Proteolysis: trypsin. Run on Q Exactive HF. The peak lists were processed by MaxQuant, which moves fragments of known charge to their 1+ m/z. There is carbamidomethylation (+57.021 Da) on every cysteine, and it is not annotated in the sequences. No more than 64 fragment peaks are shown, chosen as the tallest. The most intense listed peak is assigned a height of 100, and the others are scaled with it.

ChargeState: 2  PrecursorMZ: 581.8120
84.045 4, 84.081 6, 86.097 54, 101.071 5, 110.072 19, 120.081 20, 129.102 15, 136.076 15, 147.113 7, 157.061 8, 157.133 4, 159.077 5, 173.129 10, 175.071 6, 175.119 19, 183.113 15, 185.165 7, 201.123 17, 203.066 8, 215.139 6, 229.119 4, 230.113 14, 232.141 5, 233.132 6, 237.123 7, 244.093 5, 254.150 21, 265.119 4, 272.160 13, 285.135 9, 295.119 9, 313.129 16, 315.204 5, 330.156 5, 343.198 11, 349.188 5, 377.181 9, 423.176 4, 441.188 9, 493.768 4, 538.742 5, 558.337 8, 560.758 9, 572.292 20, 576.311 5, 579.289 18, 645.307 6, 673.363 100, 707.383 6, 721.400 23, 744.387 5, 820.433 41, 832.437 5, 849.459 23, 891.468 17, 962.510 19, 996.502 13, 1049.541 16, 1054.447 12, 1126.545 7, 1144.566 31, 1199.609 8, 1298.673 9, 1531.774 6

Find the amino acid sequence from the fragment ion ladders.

The precursor is at m/z 581.8120, its charge is 2+, and its neutral mass is 1161.609 Da.

From the C-terminus, the y series, with water plus one proton (19.018) as its origin:
y1 175.119: +156.101 = R
y 576.311: +401.192 = a gap that this step does not resolve
y 673.363: +97.052 = P
y 820.433: +147.070 = F
y 891.468: +71.035 = A
y 962.510: +71.042 = A
y 1049.541: +87.031 = S
Going from the last y ion to the whole peptide (MH+): 113.08 = L/I

b series, reading in from the N-terminus, initial value a proton (1.007):
b2 201.123: +200.116 = a gap that may be L/I + S, or T + V (this step gives no order)
b3 272.160: +71.037 = A
b4 343.198: +71.038 = A

Combined: LSAAFP{401.192}R. These steps give only the mass of each gap. Each L may be isoleucine.

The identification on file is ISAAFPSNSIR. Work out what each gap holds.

Gap 401.192 -> SNSI (401.191)
The peptide's calculated mass is 1161.614 Da.

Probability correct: 99%
Annotation:
673.363	y_6
86.097	immonium L/I
820.433	y_7
254.150	b_3-H2O
120.081	immonium F
962.510	y_9
175.119	y_1
201.123	b_2
891.468	y_8
1049.541	y_10
183.113	b_2-H2O
230.113	int SAA
272.160	b_3
343.198	b_4
173.129	a_2
377.181	int SAAF
315.204	a_4
576.311	y_5
159.077	int SA